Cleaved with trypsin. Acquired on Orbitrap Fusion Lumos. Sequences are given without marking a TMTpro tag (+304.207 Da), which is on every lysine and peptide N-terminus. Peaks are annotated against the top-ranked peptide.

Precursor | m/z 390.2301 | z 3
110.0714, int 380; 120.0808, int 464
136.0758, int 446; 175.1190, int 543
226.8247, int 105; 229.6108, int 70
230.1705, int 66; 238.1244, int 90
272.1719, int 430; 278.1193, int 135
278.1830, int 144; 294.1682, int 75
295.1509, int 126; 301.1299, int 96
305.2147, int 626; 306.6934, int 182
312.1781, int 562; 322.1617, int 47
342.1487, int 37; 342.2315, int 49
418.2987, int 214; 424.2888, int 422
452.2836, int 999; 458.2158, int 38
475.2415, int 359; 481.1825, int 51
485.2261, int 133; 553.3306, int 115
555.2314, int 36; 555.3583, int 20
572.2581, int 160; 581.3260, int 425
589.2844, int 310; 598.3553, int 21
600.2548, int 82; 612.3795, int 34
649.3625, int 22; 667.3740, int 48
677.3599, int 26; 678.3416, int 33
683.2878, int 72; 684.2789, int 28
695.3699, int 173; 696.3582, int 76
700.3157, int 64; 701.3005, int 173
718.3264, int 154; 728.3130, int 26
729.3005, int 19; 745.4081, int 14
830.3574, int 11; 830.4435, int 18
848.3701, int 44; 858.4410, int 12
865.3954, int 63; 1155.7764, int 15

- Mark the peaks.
  imm H 110.0714
y1 175.1190
y2 272.1719
b2++ 278.1830
tag ion 305.2147
b3++ 306.6934
b1 418.2987
b2 555.3583
b3 612.3795

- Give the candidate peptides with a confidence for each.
  LHGVADPR
Match confidence: very likely

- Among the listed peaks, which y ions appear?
  y1 and y2.